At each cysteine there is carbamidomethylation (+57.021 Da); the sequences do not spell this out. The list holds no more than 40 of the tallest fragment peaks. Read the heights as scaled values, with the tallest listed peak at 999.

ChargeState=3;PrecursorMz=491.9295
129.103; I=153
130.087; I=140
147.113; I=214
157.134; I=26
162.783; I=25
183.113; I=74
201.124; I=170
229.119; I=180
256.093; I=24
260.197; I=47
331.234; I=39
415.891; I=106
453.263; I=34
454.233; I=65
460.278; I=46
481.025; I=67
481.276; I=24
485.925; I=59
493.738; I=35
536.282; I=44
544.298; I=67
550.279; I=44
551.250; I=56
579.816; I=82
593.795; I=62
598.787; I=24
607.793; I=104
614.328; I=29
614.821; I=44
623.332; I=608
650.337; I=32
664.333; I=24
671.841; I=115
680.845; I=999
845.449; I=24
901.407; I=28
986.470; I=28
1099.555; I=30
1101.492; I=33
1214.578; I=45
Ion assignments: 680.845 -> y_12^2; 623.332 -> y_11^2; 147.113 -> y_1; 229.119 -> b_2; 201.124 -> a_2; 129.103 -> y_1-H2O; 130.087 -> y_1-NH3; 671.841 -> y_12-H2O^2; 415.891 -> y_11^3; 607.793 -> b_11^2; 579.816 -> y_10^2; 544.298 -> y_9^2; 454.233 -> y_12^3; 485.925 -> precursor-H2O^3; 260.197 -> y_2; 460.278 -> y_4; 1214.578 -> b_11; 614.821 -> y_11-NH3^2; 331.234 -> y_3; 614.328 -> y_11-H2O^2; 845.449 -> y_7; 598.787 -> b_11-H2O^2; 664.333 -> b_12^2
Best candidate: IDSANKNRDEAIK
Conf.: 0.99
Other contenders: none in contention
Modified residues: none
Precursor mass error: +5.7 ppm
Cleavages seen: 9 of 12
Residues whose order the peaks leave open: N5-K6, N7-D9

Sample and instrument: The sample comes from Homo sapiens. Recorded for this sample: strain: HUVEC; material: endothelial cell lysate immunoprecipitate; treatment: VEGF; time: 30 min; extract: control IP (mouse IgG); method: nanoLC-MS/MS Q Exactive, label-free DDA. Precursors were fragmented using HCD.